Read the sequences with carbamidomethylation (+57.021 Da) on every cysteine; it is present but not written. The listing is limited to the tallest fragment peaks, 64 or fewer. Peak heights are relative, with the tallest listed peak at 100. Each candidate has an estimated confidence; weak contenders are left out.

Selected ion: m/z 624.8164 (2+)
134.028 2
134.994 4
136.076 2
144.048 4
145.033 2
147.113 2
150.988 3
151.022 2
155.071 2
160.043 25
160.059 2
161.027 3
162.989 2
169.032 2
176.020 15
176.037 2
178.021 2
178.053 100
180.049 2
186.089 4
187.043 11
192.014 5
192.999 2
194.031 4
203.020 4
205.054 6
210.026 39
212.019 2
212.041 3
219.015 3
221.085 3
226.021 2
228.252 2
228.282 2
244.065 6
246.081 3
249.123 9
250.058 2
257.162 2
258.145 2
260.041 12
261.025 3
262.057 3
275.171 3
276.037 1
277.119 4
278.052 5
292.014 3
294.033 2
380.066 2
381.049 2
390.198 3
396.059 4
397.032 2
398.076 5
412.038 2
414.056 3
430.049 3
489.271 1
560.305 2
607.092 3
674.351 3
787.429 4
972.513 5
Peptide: FEGQINAVDQK
Conf.: 0.90
PTMs: none
Chemical formula: C54H85N15O19
Precursor error: +2.9 ppm
Neutral mass: 1247.618 Da
Order not shown by the fragments: F1-E2, G3-Q4
Marked peaks: a2 at 249.123, y9 at 972.513, b2 at 277.119, y7 at 787.429, y6 at 674.351, y2 at 275.171, y3 at 390.198, y2-NH3 at 258.145, y5 at 560.305, y1 at 147.113, y2-H2O at 257.162, y4 at 489.271

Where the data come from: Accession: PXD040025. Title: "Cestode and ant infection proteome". The sample derives from Temnothorax nylanderi. The digesting enzyme was trypsin. Instrument: Q Exactive HF; fragmentation: HCD.